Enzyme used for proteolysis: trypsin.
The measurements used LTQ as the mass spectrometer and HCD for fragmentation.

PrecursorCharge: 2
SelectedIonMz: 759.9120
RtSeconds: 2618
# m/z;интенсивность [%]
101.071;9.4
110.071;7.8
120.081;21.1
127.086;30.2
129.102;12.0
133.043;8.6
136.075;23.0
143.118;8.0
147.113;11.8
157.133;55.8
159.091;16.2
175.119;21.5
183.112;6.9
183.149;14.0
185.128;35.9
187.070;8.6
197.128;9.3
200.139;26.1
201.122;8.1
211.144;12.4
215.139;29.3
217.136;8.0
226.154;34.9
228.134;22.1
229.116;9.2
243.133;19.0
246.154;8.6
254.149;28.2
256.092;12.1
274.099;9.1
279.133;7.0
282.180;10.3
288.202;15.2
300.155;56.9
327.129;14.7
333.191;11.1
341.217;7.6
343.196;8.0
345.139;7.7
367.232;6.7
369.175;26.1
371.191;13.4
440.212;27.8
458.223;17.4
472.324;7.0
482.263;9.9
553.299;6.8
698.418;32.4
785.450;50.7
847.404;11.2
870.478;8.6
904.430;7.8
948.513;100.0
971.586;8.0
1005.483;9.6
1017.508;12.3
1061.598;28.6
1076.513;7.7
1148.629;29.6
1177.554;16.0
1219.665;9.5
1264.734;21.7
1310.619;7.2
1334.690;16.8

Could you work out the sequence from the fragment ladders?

Neutral mass 1517.809 Da (precursor m/z 759.9120, 2+).

y series (read from the C-terminus; start 19.018, water plus a proton):
y1 175.119: +156.101 = R
y2 246.154: +71.035 = A
y4 472.324: +226.170 = maybe L/I + L/I
y6 698.418: +226.094 = perhaps E + P (order unknown)
y7 785.450: +87.032 = S
y8 948.513: +163.063 = Y
y9 1061.598: +113.085 = L/I
y10 1148.629: +87.031 = S
y11 1219.665: +71.036 = A
y12 1334.690: +115.025 = D
Between the last y ion and the whole peptide (MH+): 184.13 = perhaps A + L/I (order unknown)

b ions read from the N-terminal end; the starting point is a proton (1.007):
b2 185.128: +184.121 = perhaps A + L/I (order unknown)
b3 300.155: +115.027 = D
b4 371.191: +71.036 = A
b5 458.223: +87.032 = S

These steps get as far as <184.121>DASLYS<226.094><226.170>AR, leaving the gaps open. I and L are not distinguished.

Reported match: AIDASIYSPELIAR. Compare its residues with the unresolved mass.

184.121 Da is AI, whose residues add up to 184.121.
226.094 Da is PE, whose residues add up to 226.095.
226.170 Da is LI, whose residues add up to 226.168.
The whole peptide comes to 1517.809 Da, against 1517.809 measured.

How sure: 0.99
Identified fragments: 948.513 [y8], 300.155 [b3], 157.133 [a2], 785.450 [y7], 185.128 [b2], 698.418 [y6], 1148.629 [y10], 215.139 [internal EL-CO], 1061.598 [y9], 440.212 [b5-H2O], 136.075 [Y immonium], 175.119 [y1], 243.133 [internal EL], 458.223 [b5], 1334.690 [y12], 371.191 [b4], 1219.665 [y11], 229.116 [internal ID], 246.154 [y2], 187.070 [internal DA], 201.122 [internal SI], 343.196 [a4], 472.324 [y4], 183.112 [internal SI-H2O], 553.299 [b6-H2O]
Probably co-isolated: LPSFATGITDDDLR, charge 2, m/z 760.88; its peaks: 211.144 [b2], 288.202 [y2], 904.430 [y8], 1005.483 [y9], 1076.513 [y10], 1310.619 [y12]